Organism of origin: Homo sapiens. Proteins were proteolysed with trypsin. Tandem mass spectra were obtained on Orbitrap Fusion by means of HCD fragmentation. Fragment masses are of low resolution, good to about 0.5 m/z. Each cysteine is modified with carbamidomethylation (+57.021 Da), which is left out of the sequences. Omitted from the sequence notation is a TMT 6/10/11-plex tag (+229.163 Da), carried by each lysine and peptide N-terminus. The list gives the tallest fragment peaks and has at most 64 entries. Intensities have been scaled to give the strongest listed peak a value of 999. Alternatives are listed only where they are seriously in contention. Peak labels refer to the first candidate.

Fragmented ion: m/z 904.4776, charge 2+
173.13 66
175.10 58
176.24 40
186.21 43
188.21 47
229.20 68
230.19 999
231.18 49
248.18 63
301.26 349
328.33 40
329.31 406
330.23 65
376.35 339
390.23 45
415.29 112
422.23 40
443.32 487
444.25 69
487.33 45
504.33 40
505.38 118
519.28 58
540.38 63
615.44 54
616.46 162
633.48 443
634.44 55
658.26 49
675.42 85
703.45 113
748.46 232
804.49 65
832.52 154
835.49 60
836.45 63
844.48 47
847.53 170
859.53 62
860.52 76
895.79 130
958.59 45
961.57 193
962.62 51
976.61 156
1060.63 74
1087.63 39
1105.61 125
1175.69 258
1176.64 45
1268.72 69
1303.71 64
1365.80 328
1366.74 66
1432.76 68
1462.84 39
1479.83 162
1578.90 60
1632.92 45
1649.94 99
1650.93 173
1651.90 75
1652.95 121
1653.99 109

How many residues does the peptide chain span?
Residue count: 11.

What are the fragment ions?
y1 = 376.35, y2 = 505.38, y3 = 633.48, y4 = 748.46, y5 = 847.53, y6 = 976.61, y7 = 1105.61, y8 = 1268.72, y9 = 1365.80, y10 = 1479.83, b1 = 329.31, b2 = 443.32, b3 = 540.38, b4 = 703.45, b5 = 832.52, b6 = 961.57, b7 = 1060.63, b8 = 1175.69, b9 = 1303.71, b10 = 1432.76, y2-H2O = 487.33, y3-H2O = 615.44, y3-NH3 = 616.46, y6-H2O = 958.59, y7-H2O = 1087.63, y10-NH3 = 1462.84, a1 = 301.26, a2 = 415.29, a4 = 675.42, a5 = 804.49, prec-H2O++ = 895.79, b2 M+1 = 444.25, y3 M+1 = 634.44, b6 M+1 = 962.62, b8 M+1 = 1176.64, y9 M+1 = 1366.74

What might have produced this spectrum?
VNPYEEVDQEK - very strong, 99%